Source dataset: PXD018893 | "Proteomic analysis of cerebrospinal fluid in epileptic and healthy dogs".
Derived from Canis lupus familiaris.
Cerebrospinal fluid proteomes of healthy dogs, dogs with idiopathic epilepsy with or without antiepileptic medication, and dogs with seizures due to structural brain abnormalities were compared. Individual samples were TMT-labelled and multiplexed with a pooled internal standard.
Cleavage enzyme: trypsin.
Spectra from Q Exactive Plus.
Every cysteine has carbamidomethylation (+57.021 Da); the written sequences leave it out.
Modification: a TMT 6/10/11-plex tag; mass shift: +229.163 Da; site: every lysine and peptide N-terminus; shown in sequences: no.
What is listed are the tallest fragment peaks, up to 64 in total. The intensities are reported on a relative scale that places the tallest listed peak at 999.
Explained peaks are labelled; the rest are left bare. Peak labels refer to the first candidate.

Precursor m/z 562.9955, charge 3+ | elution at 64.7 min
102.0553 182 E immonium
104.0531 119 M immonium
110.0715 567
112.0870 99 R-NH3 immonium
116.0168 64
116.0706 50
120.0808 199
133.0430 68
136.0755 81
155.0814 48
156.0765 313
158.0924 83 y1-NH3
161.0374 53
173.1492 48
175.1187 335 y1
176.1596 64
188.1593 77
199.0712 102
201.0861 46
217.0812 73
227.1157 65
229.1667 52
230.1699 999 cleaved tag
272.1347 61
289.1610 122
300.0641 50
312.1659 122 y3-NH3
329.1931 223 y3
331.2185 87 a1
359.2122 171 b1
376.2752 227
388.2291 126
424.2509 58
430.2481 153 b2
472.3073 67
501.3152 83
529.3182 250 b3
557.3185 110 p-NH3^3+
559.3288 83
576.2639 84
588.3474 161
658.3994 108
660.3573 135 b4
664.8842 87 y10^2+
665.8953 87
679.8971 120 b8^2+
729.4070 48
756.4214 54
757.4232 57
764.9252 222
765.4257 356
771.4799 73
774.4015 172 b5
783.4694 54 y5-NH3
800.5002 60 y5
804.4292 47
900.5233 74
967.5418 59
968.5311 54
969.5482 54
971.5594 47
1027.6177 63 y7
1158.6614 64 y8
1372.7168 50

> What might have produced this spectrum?
1. EAVMNINKPGR (99%)

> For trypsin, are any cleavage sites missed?
Zero missed sites.

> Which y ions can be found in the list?
y1, y3, y5, y7, y8 and y10.